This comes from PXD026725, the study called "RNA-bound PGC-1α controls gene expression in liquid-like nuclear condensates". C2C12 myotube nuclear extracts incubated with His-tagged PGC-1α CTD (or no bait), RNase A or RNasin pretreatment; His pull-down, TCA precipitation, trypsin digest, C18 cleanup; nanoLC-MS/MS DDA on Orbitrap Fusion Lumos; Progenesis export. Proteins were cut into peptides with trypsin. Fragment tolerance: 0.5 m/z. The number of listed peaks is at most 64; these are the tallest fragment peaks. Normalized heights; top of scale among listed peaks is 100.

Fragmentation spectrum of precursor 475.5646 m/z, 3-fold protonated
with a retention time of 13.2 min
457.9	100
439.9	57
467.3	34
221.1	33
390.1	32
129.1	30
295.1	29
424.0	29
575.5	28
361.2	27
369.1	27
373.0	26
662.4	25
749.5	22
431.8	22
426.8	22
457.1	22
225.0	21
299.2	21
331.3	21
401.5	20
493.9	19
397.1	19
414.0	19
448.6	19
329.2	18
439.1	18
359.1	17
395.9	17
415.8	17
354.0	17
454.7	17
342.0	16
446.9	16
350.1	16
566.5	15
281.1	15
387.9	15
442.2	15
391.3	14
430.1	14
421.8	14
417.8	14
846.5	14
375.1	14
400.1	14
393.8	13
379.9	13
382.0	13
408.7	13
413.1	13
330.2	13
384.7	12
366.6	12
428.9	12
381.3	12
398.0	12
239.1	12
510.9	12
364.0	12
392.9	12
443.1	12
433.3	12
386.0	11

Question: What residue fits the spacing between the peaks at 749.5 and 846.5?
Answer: The step is 97.0; proline (P) has residue mass 97.1 and matches it.

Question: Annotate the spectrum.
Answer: 467.3 (y9^2), 390.1 (y3), 424.0 (y8^2), 575.5 (y11^2), 662.4 (y6), 749.5 (y7), 846.5 (y8), 375.1 (y7^2 or b11^3), 510.9 (y10^2)

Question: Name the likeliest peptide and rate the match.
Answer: M[+15.9949]KESSPSGSKSQR (0.99)

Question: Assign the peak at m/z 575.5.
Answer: For m/z 575.5, the assignment is y11^2: the last 11 residues (ESSPSGSKSQR), charge 2+.